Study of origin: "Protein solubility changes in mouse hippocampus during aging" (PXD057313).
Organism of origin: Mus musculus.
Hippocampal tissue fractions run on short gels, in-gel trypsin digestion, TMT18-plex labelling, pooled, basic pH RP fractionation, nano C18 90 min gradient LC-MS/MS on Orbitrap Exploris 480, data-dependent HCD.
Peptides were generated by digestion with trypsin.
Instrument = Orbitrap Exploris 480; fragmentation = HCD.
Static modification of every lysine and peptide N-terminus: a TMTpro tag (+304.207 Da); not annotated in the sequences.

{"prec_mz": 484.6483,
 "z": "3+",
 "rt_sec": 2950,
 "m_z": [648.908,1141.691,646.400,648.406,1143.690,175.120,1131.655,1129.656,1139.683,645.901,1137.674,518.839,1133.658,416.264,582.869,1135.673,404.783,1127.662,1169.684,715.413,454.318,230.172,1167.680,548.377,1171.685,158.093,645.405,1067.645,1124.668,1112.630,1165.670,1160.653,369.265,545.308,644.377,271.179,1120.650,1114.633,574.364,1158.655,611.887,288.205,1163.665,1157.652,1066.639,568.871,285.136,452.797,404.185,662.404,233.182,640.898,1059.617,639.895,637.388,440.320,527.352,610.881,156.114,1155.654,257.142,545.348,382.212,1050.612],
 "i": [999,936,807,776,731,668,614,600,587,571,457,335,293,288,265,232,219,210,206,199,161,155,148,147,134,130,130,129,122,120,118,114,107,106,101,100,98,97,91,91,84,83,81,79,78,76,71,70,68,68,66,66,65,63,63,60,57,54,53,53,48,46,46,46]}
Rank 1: KAVEQIR (likely); KAVEQLR (long shot)
Mass alone cannot separate the I and L versions.
Neutral mass: 1450.923 Da
Fragment annotation for the first candidate: y1 (175.120), y2 (288.205), y3 (416.264), y4 (545.308), y5 (644.377), y6 (715.413), b1²⁺ (369.265), b2²⁺ (404.783), b3²⁺ (454.318), b4²⁺ (518.839), b5²⁺ (582.869), y1-NH3 (158.093), y2-NH3 (271.179)